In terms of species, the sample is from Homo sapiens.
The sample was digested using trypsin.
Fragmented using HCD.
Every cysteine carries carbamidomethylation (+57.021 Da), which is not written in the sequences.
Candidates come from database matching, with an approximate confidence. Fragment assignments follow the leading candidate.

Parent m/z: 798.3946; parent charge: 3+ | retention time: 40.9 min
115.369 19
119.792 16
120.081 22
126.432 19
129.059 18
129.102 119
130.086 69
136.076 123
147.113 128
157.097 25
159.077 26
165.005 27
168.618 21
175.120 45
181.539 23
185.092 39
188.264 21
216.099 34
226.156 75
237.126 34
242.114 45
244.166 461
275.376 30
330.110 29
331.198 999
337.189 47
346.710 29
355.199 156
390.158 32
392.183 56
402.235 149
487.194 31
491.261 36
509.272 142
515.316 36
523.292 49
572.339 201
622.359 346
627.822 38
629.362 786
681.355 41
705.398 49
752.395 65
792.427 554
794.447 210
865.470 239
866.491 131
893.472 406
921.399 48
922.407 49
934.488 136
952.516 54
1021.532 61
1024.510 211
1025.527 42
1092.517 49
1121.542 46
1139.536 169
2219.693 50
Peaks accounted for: 147.113 is y1 +K; 244.166 is y2 +P; 331.198 is y3 +S; 402.235 is y4 +A; 515.316 is y5 +L; 572.339 is y6 +G; 629.362 is y7 +G; 792.427 is y8 +Y; 893.472 is y9 +T; 1024.510 is y10 +M; 1139.536 is y11 +D; 355.199 is b4; 523.292 is b6 +PA; 622.359 is b7 +V; 794.447 is b9 +TA; 865.470 is b10 +A; 952.516 is b11 +S; 129.102 is y1-H2O; 130.086 is y1-NH3; 226.156 is y2-H2O; 157.097 is y3-H2O²⁺; 1121.542 is y11-H2O; 337.189 is b4-H2O; 705.398 is b8-H2O; 934.488 is b11-H2O; 1021.532 is b12-H2O; 159.077 is internal AS; 185.092 is internal SP; 216.099 is internal NT; 242.114 is internal PGS; 509.272 is internal PGSPAV; 136.076 is Imm-Y
Putative IDs:
1. IPGSPAVTAASSNTDMTYGGLASPK: confident
Modifications: none; Calculated monoisotopic mass: 2392.1580 Da; Organism: Homo sapiens; Measured neutral mass: 2392.162 Da